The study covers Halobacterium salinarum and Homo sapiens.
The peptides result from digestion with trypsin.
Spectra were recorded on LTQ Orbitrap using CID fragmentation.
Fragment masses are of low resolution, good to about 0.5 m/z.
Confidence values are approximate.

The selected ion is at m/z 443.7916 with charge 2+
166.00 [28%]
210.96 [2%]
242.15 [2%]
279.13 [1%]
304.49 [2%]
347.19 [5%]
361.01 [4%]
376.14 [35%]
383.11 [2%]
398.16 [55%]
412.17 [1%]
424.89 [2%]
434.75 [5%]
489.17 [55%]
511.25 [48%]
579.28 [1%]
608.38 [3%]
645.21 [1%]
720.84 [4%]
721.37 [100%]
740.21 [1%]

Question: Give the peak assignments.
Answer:
166.00,y1
242.15,b2
279.13,y2
376.14,y3
398.16,b4
434.75,precursor-H2O++
489.17,y4
511.25,b5
608.38,b6
721.37,b7

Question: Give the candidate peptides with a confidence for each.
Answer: KIGVLPLF
Probability correct: 99%